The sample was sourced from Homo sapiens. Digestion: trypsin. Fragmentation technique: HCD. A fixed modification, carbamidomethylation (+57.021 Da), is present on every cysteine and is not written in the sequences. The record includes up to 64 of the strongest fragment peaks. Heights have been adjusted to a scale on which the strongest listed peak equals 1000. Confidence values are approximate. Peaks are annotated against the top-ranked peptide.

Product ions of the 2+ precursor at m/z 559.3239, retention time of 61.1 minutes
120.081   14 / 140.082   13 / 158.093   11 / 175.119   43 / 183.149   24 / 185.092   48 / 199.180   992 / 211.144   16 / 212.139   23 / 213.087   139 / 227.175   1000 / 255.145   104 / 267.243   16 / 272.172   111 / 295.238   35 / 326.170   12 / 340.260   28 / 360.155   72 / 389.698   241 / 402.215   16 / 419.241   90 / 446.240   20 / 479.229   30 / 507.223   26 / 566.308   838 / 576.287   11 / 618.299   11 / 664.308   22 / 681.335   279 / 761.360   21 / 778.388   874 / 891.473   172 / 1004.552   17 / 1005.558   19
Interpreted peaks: 227.18 b_2, 199.18 a_2, 778.39 y_6, 566.31 y_4, 681.34 y_5, 389.70 y_6 2+, 891.47 y_7, 213.09 internal-PD, 272.17 y_2, 255.15 y_2-NH3, 419.24 y_3, 360.16 internal-PDF, 185.09 internal-PD-CO, 175.12 y_1, 340.26 b_3, 507.22 internal-PDFF, 183.15 internal-LP-CO, 664.31 y_5-NH3, 761.36 y_6-NH3, 446.24 y_7 2+, 1005.56 y_8 isotope, 1004.55 y_8, 211.14 internal-LP, 402.22 y_3-NH3, 120.08 imm. F, 326.17 internal-LPD, 158.09 y_1-NH3
Sequence: LLLPDFFPR
P(correct): 0.99
PTMs: none | Formula: C56H84N12O12 | Mass error: +0.1 ppm | Intensity explained: 97% | Backbone bonds with an ion: 8 of 8 | Protein's organism: Homo sapiens | Precursor neutral mass: 1116.633 Da | Residues the ladder does not order: none